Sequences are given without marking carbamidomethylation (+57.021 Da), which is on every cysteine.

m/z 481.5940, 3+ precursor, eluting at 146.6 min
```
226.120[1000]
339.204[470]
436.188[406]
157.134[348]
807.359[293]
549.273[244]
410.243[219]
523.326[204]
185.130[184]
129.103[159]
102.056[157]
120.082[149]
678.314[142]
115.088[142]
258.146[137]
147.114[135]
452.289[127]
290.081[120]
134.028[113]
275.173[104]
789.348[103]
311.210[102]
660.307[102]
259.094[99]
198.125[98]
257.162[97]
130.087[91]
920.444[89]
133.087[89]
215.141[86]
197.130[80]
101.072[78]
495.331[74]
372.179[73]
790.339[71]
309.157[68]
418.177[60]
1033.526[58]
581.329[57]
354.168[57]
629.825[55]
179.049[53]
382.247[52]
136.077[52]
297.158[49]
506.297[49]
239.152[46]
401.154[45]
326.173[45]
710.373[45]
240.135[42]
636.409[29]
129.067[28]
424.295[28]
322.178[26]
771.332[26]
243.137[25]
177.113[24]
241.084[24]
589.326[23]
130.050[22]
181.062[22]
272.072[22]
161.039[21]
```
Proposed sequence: LAPQILEEICQ[Deamidated]K
Conf.: 99%
Molecular formula: C63H107N15O21S
Error: +8.0 ppm
Species: Homo sapiens
Peaks accounted for:
147.114  y(1)
436.188  y(3)
549.273  y(4)
678.314  y(5)
807.359  y(6)
920.444  y(7)
1033.526  y(8)
629.825  y(10)++
185.130  b(2)
410.243  b(4)
523.326  b(5)
636.409  b(6)
129.103  y(1)-H2O
130.087  y(1)-NH3
258.146  y(2)-H2O
418.177  y(3)-H2O
660.307  y(5)-H2O
789.348  y(6)-H2O
790.339  y(6)-NH3
506.297  b(5)-NH3
157.134  a(2)
382.247  a(4)
495.331  a(5)
297.158  int(APQ)
339.204  int(PQI)
354.168  int(LEE-H2O)
372.179  int(LEE)
452.289  int(PQIL)
581.329  int(PQILE)
710.373  int(PQILEE)
101.072  imm. Q
102.056  imm. E

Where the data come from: The origin of the sample is Homo sapiens. Conditions of this sample: method: Q Exactive, LC-MS/MS. The protein sample was treated with trypsin for digestion. The peptide ions were fragmented by HCD.